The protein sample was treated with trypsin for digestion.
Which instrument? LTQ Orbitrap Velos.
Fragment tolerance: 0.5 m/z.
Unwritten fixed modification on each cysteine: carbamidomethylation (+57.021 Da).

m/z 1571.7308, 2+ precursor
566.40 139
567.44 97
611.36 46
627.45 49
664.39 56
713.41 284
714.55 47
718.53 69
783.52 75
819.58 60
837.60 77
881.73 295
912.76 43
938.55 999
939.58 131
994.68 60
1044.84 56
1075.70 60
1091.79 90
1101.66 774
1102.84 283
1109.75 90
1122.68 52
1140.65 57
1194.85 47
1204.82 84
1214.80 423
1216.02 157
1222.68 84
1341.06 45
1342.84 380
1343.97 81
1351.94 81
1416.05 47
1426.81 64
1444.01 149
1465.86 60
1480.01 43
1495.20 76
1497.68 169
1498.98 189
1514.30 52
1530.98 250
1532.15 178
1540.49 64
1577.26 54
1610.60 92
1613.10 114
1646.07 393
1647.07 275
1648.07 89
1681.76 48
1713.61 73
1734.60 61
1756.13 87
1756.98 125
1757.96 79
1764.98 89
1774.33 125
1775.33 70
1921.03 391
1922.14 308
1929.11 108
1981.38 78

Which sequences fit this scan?
FGLM(ox)EDGVEDIFQDSTQLYGPAFPFFR
Confidence in the match: very high, 99%

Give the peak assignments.
566.40 is y4 or a5, 713.41 is y5, 714.55 is y5 13C, 837.60 is a8, 881.73 is y7, 938.55 is y8, 939.58 is y8 13C, 994.68 is b9, 1091.79 is b10-H2O, 1101.66 is y9, 1102.84 is y9 13C, 1109.75 is b10, 1194.85 is a11, 1204.82 is b11-H2O, 1214.80 is y10, 1222.68 is b11, 1342.84 is y11, 1343.97 is y11 13C, 1351.94 is b12-H2O, 1426.81 is y12-NH3, 1444.01 is y12, 1497.68 is b13, 1530.98 is y13, 1532.15 is y13 13C, 1646.07 is y14, 1647.07 is y14 13C, 1681.76 is b15-H2O, 1756.13 is y15-H2O, 1756.98 is y15-NH3, 1757.96 is y15-NH3 13C, 1921.03 is y16, 1922.14 is y16 13C, 1929.11 is b17